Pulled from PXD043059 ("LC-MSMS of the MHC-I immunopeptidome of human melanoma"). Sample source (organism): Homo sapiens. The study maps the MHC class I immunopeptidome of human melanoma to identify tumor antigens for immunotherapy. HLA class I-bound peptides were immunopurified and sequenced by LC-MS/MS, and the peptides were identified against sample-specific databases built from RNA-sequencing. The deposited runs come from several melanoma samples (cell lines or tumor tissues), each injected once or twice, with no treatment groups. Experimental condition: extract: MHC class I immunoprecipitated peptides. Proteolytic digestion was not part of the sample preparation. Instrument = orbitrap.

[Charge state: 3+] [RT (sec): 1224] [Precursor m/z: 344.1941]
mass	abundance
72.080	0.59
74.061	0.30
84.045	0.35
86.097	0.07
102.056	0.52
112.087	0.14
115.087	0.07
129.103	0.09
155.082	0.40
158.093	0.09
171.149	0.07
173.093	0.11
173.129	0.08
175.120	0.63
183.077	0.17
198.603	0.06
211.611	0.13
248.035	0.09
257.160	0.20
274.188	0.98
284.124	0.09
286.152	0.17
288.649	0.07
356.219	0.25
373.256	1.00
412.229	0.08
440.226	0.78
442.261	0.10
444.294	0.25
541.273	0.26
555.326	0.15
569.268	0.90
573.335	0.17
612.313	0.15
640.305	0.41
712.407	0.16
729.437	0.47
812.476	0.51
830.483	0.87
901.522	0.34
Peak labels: 175.120: y1, 274.188: y2, 373.256: y3, 444.294: y4, 573.335: y5, 729.437: y6, 830.483: y7, 901.522: y8, 158.093: y1-NH3, 257.160: y2-NH3, 555.326: y5-H2O, 712.407: y6-NH3, 356.219: y6-H2O++, 812.476: y7-H2O, 442.261: y8-H2O++, 183.077: b2-H2O, 284.124: b3-H2O, 440.226: b4-H2O, 569.268: b5-H2O, 640.305: b6-H2O, 102.056: a1, 173.093: a2, 286.152: int RE, 72.080: imm V, 74.061: imm T, 84.045: imm E-H2O, 112.087: imm R-NH3
Match: EATREAVVR
Confidence in the match: 0.99
Close rivals: nothing close
Chemical formula: C42H75N15O15 | Precursor mass error: +3.6 ppm | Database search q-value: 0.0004 | Source protein: Copine-1 (CPNE1, Q99829) | Location: 429-437 | Measured neutral mass: 1029.560 Da | Residues whose order the peaks leave open: none